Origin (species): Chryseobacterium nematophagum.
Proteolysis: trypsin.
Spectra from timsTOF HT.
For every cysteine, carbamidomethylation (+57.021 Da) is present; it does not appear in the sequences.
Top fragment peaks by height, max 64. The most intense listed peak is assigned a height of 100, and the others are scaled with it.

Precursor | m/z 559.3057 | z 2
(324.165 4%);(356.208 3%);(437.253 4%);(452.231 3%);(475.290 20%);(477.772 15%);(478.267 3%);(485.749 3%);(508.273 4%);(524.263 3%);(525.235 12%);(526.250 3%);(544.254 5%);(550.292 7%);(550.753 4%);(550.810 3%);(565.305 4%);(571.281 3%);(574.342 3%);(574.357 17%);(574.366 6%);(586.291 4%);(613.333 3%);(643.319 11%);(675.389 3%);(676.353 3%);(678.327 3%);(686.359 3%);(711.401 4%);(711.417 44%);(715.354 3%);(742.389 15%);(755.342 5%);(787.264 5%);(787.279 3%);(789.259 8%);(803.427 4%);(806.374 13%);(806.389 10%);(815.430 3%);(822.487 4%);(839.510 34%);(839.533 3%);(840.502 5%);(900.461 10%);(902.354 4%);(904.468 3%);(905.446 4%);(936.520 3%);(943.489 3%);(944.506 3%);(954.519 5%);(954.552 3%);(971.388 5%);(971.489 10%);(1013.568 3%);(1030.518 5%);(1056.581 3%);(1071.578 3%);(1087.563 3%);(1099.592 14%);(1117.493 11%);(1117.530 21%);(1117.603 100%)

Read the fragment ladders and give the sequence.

The 2+ precursor at m/z 559.3057 corresponds to a neutral mass of 1116.597 Da.

y series (read from the C-terminus; start 19.018, water plus a proton):
y(n) 475.290: +456.272 = a gap of unknown composition
y(n) 574.357: +99.067 = V
y(n) 711.417: +137.060 = H
y(n) 839.510: +128.093 = K
y(n) 954.552: +115.042 = D
How far from the last y ion to MH+? 163.05 = Y

Starting from a proton (1.007), the b series reads from the N-terminus:
b(n) 544.254: +543.247 = a gap of unknown composition
b(n) 643.319: +99.065 = V
b(n) 900.461: +257.142 = tentatively E + K, or R + T, order unknown
b(n) 971.489: +71.028 = A
MH+ minus water minus the last b ion: 128.10 = K

From these steps alone: YDKHV[gap 257.142]AK.

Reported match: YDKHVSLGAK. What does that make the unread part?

257.142 Da is SLG, whose residues add up to 257.138.
Its calculated mass is 1116.593 Da, and the precursor gives 1116.597.

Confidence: 99%
Peaks accounted for: internal-HVS at 324.165, y7^2 at 356.208, internal-HVSL at 437.253, y5 at 475.290, y9^2 at 477.772, b4-H2O at 526.250, b4 at 544.254, prec-H2O^2 at 550.292, y6 at 574.357, b5 at 643.319, y7 at 711.417, y8-NH3 at 822.487, y8 at 839.510, b8 at 900.461, y9-H2O at 936.520, y9 at 954.552, b9 at 971.489, prec at 1117.603